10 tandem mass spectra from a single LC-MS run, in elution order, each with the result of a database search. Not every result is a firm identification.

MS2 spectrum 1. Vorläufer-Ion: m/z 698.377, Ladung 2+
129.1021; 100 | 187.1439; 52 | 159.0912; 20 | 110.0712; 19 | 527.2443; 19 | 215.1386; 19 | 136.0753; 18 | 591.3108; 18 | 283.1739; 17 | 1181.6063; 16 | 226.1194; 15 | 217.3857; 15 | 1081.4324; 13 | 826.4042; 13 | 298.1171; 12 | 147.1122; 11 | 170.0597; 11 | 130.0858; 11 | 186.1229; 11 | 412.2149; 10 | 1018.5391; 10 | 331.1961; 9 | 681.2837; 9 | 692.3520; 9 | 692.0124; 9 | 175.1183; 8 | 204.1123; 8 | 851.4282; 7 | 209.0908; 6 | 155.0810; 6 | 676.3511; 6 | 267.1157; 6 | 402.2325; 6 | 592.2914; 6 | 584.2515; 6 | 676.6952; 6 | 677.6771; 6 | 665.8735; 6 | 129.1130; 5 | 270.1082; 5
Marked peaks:
129.1021: y1-H2O
187.1439: a2
215.1386: b2
136.0753: imm. Y
591.3108: y11 2+
1181.6063: y11
147.1122: y1
130.0858: y1-NH3
1018.5391: y10
331.1961: y3
402.2325: y4
Assignment: TIYSSSNLKAPSK - 0.90

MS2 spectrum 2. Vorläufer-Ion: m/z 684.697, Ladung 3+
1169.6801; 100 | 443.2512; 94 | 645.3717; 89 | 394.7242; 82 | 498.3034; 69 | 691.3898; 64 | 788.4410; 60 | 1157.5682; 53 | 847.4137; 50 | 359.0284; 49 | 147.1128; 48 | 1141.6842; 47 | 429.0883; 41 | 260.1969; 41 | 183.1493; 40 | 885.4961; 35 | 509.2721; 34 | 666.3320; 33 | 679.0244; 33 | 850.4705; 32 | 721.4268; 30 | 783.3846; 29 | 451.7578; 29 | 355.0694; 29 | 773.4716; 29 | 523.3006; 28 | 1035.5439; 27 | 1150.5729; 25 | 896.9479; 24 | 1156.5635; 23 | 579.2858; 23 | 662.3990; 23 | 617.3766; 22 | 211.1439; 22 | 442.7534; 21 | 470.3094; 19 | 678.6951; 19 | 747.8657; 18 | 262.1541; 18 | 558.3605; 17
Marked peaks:
645.3717: b5
498.3034: b4
847.4137: b14 2+
147.1128: y1
260.1969: y2
509.2721: b8 2+
666.3320: b11 2+
679.0244: prec-NH3 3+
850.4705: y7
721.4268: y6
783.3846: b13 2+
451.7578: b7 2+
773.4716: b6
1035.5439: y9
1150.5729: y10
896.9479: b15 2+
617.3766: a5
442.7534: b7-H2O 2+
470.3094: a4
678.6951: prec-H2O 3+
747.8657: b12 2+
558.3605: y5
Assignment: RELVFKEDGQEYAQVIK - 0.99
Probably mixed in: AAVGPARLPPPAAPPPAPPPGR, 3+, precursor 685.39. Ions: y5 523.3006, y7 691.3898, y8 788.4410, y9 885.4961, b13 1169.6801

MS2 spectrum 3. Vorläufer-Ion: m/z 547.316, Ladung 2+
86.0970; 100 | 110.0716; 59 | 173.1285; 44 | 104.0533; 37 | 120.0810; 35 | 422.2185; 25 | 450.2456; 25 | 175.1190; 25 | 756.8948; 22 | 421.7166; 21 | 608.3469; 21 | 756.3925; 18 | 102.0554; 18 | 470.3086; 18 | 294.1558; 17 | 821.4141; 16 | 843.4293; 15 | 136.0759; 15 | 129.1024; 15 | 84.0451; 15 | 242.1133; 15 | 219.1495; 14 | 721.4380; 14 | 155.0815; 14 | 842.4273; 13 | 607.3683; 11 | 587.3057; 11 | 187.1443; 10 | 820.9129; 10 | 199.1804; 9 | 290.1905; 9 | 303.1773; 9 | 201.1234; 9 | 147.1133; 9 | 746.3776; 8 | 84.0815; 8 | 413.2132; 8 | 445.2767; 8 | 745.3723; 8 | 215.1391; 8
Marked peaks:
86.0970: imm. L/I
608.3469: y5
136.0759: imm. Y
129.1024: y1-H2O
84.0451: imm. Q-NH3
242.1133: b3-H2O
721.4380: y6
147.1133: y1
84.0815: imm. K-NH3
445.2767: y4
Assignment: ASTLLYGQLK - 0.90

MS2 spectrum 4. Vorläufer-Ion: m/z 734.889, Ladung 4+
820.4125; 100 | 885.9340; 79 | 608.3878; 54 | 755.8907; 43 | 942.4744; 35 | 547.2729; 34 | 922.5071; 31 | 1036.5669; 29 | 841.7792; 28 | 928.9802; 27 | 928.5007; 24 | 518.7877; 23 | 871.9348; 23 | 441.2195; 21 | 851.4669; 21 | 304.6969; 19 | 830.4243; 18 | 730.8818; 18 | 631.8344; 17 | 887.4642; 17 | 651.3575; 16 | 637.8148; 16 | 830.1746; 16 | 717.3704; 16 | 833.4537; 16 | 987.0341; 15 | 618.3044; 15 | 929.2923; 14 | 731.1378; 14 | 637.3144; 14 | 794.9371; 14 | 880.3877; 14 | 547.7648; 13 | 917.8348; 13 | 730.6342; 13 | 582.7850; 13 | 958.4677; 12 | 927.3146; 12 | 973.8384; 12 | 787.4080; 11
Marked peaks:
547.2729: b9 2+
922.5071: y16 2+
441.2195: y3
851.4669: y14 2+
730.8818: prec-NH3 4+ isotope
987.0341: y17 2+
618.3044: b11 2+
731.1378: prec-NH3 4+ 2nd isotope
794.9371: y13 2+
730.6342: prec-NH3 4+
582.7850: b10 2+
Assignment: GEEELRHLEAALVKRPNPDILDHER - 0.90

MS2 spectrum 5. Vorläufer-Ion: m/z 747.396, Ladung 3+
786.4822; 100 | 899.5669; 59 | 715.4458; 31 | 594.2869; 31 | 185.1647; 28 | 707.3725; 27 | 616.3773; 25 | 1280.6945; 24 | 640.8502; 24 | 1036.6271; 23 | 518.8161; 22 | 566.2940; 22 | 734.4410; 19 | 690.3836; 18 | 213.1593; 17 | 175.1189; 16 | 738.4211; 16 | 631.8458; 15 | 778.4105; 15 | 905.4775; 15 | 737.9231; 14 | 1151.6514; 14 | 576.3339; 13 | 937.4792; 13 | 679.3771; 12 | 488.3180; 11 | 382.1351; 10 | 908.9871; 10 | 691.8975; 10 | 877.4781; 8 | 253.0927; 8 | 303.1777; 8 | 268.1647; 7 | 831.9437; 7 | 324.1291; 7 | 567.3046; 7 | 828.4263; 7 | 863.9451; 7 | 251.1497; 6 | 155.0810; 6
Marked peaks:
175.1189: y1
905.4775: y16-CH4SO 2+
937.4792: y16 2+
268.1647: b3
831.9437: y15-CH4SO 2+
828.4263: y14 2+
863.9451: y15 2+
155.0810: b2
Assignment: GPLVFAGPIFM[Oxidation]NHREQALAR - 0.90

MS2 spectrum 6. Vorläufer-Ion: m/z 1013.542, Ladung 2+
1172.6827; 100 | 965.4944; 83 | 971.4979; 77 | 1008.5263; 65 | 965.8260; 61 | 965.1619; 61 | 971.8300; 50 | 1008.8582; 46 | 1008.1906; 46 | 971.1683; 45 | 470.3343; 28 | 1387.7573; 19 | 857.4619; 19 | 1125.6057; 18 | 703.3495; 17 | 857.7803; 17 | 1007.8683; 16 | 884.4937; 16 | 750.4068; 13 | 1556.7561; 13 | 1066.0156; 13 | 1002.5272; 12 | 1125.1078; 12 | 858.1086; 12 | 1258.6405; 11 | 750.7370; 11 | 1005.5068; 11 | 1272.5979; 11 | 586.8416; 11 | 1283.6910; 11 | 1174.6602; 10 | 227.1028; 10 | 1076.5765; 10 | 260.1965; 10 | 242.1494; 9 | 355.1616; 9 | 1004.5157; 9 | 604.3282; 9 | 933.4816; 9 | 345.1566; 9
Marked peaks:
1172.6827: y11
470.3343: y4
1387.7573: y13
1556.7561: b15
586.8416: y11 2+
1283.6910: y12-NH3
260.1965: y2
Assignment: YSFGALSQPGPHSVQPLLK - 0.60

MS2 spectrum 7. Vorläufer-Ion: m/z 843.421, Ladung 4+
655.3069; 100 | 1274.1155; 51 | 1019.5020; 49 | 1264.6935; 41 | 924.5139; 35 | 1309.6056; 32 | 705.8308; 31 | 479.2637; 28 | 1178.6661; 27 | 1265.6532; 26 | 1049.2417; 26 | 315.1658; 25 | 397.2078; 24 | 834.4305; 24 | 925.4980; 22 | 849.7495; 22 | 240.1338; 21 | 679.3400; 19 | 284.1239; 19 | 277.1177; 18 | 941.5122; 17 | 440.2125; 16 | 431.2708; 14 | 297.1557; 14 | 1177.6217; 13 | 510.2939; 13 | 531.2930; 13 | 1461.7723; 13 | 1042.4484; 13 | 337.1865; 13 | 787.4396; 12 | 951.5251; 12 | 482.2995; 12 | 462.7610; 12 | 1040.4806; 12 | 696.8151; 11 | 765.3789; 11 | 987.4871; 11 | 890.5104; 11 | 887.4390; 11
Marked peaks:
1274.1155: y21 2+
1019.5020: y26 3+
315.1658: b3
397.2078: internal-LPDA
849.7495: y21 3+
284.1239: internal-PDA
431.2708: y3
297.1557: b3-H2O
510.2939: internal-PDALL
1040.4806: y8
887.4390: y22 3+
Assignment: NSLPDALLPNLLDRTPNEEIDHQNDDQRK - 0.60

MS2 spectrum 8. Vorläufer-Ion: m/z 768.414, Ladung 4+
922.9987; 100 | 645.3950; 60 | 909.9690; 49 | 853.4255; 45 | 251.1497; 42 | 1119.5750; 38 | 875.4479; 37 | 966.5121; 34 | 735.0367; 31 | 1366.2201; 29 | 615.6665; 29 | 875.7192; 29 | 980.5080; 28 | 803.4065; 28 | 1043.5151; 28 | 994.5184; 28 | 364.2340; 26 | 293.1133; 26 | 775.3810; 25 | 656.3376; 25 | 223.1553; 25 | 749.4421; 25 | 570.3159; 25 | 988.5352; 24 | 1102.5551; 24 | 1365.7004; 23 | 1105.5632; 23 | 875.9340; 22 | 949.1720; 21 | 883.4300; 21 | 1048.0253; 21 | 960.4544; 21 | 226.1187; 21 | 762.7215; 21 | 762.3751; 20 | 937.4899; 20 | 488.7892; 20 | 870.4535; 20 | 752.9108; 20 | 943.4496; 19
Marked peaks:
909.9690: y15 2+
853.4255: y14 2+
1119.5750: y9
966.5121: y16 2+
749.4421: b7
570.3159: b10 2+
988.5352: y8
1102.5551: y9-NH3
1048.0253: y17 2+
937.4899: b24 3+
488.7892: b9 2+
Assignment: RKPAPAQLNYLLTDEQIMEDLRTLNK - 0.90

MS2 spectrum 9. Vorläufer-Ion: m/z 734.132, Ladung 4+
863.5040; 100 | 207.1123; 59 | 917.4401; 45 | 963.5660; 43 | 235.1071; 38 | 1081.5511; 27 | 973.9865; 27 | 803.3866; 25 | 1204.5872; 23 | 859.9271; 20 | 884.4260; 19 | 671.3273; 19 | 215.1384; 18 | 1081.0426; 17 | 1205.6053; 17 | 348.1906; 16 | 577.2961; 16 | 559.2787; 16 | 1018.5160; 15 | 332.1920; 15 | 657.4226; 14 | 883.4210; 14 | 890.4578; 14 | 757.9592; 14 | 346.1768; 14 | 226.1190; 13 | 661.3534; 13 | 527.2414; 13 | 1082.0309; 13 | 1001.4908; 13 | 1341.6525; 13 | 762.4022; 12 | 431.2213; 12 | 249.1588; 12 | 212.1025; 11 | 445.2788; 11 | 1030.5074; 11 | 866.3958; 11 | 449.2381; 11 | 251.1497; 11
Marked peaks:
207.1123: a2
917.4401: y15 2+
235.1071: b2
1081.5511: y18 2+ isotope
973.9865: y16 2+
803.3866: y13 2+
1204.5872: y10
859.9271: y14 2+
671.3273: y11 2+
215.1384: internal-LT
1081.0426: y18 2+
348.1906: b3
577.2961: b5
559.2787: b5-H2O
1018.5160: y9
332.1920: y3
890.4578: y8
226.1190: internal-QP
661.3534: y6
1001.4908: y9-NH3
1341.6525: y11
762.4022: y7
445.2788: y4
449.2381: b4
Assignment: SFLTQPVTLLDIYTHWQQTSELGQK - 0.99

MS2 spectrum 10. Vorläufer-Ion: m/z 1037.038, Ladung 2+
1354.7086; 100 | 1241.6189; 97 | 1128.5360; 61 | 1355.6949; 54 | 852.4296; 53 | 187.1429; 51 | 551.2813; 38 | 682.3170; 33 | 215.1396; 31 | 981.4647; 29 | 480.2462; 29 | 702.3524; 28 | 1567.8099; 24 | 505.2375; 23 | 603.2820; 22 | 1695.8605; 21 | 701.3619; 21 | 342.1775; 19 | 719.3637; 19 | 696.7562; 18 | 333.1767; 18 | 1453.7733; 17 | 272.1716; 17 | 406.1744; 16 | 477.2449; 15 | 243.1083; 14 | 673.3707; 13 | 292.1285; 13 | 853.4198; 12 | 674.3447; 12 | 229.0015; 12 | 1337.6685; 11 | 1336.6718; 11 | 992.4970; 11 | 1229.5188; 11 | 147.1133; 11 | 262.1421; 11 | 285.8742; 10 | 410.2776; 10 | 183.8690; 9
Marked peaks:
1354.7086: y12
1241.6189: y11
1128.5360: y10
852.4296: y8
187.1429: a2
551.2813: y5
682.3170: y6
215.1396: b2
981.4647: y9
480.2462: y4
702.3524: b7-NH3
1567.8099: y14
603.2820: b6-NH3
1695.8605: y16
701.3619: b7-H2O
342.1775: internal-GANV
719.3637: b7
333.1767: y3
1453.7733: y13
406.1744: internal-YGAN
243.1083: internal-GAN
292.1285: internal-YGA
1337.6685: y12-NH3
1336.6718: y12-H2O
147.1133: y1
262.1421: y2
Assignment: TLYGANVIIFEGIMAFADK - 0.99

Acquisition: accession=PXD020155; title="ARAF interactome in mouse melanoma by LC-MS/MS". The sample is from Mus musculus. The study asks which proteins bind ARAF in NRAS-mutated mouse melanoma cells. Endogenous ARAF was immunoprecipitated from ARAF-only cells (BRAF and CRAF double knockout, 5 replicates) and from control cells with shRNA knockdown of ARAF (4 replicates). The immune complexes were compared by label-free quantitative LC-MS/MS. Sample details: strain: NRAS-mutated mouse melanoma cells; material: cultured melanoma cells; medium: HAM F-12 with 10% fetal bovine serum; extract: anti-ARAF immunoprecipitation, on-bead tryptic digest. Peptides were generated by digestion with trypsin. How were the spectra acquired? On Q Exactive HF-X, using HCD.